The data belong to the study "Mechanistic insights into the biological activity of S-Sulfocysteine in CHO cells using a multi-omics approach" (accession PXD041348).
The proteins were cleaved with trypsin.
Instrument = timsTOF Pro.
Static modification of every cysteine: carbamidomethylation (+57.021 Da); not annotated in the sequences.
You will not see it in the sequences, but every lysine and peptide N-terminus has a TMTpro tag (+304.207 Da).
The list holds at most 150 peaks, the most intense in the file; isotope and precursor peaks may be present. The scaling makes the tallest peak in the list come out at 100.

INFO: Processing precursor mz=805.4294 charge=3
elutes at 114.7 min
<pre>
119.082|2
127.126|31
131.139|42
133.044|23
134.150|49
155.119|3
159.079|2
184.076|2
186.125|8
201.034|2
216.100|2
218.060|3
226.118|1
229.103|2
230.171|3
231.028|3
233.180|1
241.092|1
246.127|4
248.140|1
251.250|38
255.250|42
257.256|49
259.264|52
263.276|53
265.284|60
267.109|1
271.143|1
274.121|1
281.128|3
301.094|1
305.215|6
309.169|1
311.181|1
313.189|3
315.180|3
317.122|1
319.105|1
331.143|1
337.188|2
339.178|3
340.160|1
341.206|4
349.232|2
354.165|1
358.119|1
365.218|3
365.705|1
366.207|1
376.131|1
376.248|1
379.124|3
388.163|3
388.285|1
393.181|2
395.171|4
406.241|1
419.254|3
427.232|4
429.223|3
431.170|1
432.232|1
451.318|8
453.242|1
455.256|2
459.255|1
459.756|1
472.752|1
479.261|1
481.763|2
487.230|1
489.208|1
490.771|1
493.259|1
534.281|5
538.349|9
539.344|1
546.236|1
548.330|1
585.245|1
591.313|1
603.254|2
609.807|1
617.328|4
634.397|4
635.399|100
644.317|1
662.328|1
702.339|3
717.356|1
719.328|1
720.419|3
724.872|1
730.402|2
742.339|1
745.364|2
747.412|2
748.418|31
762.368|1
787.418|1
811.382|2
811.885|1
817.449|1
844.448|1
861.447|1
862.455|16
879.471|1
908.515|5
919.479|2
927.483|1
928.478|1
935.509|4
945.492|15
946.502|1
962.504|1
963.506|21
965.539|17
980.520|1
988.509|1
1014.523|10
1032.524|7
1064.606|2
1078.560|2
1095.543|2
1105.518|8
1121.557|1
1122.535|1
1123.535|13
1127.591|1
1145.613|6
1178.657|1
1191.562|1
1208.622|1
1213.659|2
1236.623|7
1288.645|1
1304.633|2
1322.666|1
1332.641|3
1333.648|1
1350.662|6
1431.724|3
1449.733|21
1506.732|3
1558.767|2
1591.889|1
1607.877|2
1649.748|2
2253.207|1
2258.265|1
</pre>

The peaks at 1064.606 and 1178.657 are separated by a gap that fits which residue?
Observed difference: 114.051. Matching residue: asparagine (N). Residue mass: 114.043.

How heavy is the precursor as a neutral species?
Subtract 1.00728 from the m/z and multiply the result by 3: 2413.266 Da.

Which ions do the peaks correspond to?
[(127.13, "reporter ion"), (131.14, "reporter ion"), (133.04, "imm. C(cam)"), (134.15, "reporter ion"), (218.06, "int(GC)"), (246.13, "int(CL-CO)"), (274.12, "int(CL)"), (301.09, "int(GTC-H2O)"), (305.22, "cleaved tag"), (319.11, "int(GTC)"), (331.14, "int(GCI)"), (388.16, "int(CLN)"), (419.25, "b1+"), (431.17, "int(NVGC)"), (451.32, "y1+"), (487.23, "int(CLNV)"), (489.21, "int(TCLN)"), (534.28, "b2+"), (538.35, "y2+"), (617.33, "b3-H2O+"), (635.40, "y3+"), (720.42, "a4+"), (730.40, "b4-H2O+"), (748.42, "b4+"), (787.42, "b5-H2O+"), (844.45, "b6-H2O+"), (862.46, "b6+"), (908.52, "y5+"), (935.51, "a7+"), (945.49, "b7-H2O+"), (946.50, "b7-H2O+ isotope"), (963.51, "b7+"), (965.54, "y6+"), (1064.61, "y7+"), (1095.54, "a8+"), (1105.52, "b8-H2O+"), (1123.54, "b8+"), (1178.66, "y8+"), (1208.62, "a9+"), (1236.62, "b9+"), (1322.67, "a10+"), (1332.64, "b10-H2O+"), (1333.65, "b10-H2O+ isotope"), (1350.66, "b10+"), (1431.72, "b11-H2O+"), (1449.73, "b11+"), (1506.73, "b12+"), (1649.75, "b13-NH3+")]

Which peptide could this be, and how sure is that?
- NDTLGGTCLNVGCIPSK [almost certain, 99%]

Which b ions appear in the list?
b1, b2, b4, b6, b7, b8, b9, b10, b11 and b12.

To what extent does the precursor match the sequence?
Theoretical m/z = 805.4270, thus error = +3.0 ppm.

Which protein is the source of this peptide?
Dihydrolipoyl dehydrogenase, mitochondrial (DLD, Q8CIZ7), residues 73 to 89.

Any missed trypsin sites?
No, none.